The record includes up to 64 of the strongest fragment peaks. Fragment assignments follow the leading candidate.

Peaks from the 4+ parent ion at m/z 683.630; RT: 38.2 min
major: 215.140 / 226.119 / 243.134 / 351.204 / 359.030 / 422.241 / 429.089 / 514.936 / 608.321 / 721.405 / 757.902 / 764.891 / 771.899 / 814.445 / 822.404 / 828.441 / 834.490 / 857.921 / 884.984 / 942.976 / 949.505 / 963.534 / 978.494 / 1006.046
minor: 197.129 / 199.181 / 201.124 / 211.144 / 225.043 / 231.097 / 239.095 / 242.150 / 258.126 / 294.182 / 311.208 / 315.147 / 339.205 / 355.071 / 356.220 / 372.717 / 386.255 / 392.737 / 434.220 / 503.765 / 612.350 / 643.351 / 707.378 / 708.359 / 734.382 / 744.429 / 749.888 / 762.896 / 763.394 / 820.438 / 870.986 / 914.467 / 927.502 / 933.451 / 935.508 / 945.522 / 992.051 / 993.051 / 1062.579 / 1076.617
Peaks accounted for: 294.18: y2, 351.20: y3, 422.24: y4, 608.32: y5, 721.41: y6, 834.49: y7, 963.53: y8, 1076.62: y9, 386.26: b3, 612.35: b5, 643.35: b11²⁺, 707.38: b12²⁺, 771.90: b13²⁺, 514.94: b13³⁺, 828.44: b14²⁺, 884.98: b15²⁺, 949.51: b16²⁺, 1006.05: b17²⁺, 945.52: y8-H2O, 762.90: b13-H2O²⁺, 197.13: internal LT-H2O, 201.12: internal SL, 215.14: internal LT, 243.13: internal EI, 258.13: internal WA, 315.15: internal WAG, 356.22: internal EIL, 763.39: b13-H2O²⁺ iso1
Proposed peptides:
- TKRPESLTSREQEILELIWAGFK, probability 0.99
Chemical formula: C123H199N33O37
Cleavages seen: 13 of 22
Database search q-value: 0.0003
Protein match: Transcriptional regulator, LuxR family (NITMOv2_4457, A0A0K2GIR6)
Residues: 23-45
Taxon: Nitrospira moscoviensis
Order taken from the database: T1-R3, P4-E5, S6-E11, F22-K23

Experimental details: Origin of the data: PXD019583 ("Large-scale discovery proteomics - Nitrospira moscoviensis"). Biological source: Nitrospira moscoviensis. Proteolytic enzyme: trypsin. Spectra from Q Exactive.